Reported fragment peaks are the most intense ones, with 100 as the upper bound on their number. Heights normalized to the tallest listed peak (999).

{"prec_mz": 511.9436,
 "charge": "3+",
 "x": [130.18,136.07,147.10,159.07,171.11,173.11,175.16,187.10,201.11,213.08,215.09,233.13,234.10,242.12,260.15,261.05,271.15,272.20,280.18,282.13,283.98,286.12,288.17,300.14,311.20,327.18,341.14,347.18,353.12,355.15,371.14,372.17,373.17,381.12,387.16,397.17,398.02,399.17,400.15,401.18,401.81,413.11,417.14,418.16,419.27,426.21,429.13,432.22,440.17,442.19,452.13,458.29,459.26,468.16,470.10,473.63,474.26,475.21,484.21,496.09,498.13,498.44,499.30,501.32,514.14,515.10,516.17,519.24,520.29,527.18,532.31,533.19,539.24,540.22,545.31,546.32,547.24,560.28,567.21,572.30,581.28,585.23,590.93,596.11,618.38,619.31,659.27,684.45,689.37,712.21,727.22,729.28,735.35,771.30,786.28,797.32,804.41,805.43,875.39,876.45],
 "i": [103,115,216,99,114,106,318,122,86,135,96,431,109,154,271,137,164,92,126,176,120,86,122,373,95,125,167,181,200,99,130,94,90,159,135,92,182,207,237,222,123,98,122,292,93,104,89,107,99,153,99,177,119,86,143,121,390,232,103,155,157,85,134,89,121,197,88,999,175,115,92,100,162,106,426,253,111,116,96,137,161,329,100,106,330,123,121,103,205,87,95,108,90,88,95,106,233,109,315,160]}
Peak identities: 147.10 = y1 +K, 260.15 = y2 +L, 347.18 = y3 +S, 418.16 = y4 +A, 519.24 = y5 +T, 618.38 = y6 +V, 689.37 = y7 +A, 804.41 = y8 +D, 875.39 = y9 +A, 560.28 = b5, 659.27 = b6 +V, 242.12 = y2-18, 585.23 = b12-18^2, 233.13 = a2, 419.27 = y4 M+1, 520.29 = y5 M+1, 619.31 = y6 M+1, 805.43 = y8 M+1, 876.45 = y9 M+1
Peptide matches:
#1 LFPDSVADAVTASLK | 99%
Modifications: none
Formula: C69H112N16O23
Calculated monoisotopic mass: 1532.8086 Da
Mass error: +0.2 ppm
Share of listed intensity explained: 30%
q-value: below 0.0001
Protein: Aldo/keto reductase (Tery_0458, Q119A8)
Location: 94-108
Order not fixed by the main ion series: L1-S5

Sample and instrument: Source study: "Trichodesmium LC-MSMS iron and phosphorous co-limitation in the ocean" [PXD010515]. organism=Trichodesmium erythraeum IMS101. Sample conditions: strain: IMS101. The protein sample was treated with trypsin for digestion. MS used: Orbitrap Fusion. The fragment scans are low resolution (about ±0.5 m/z).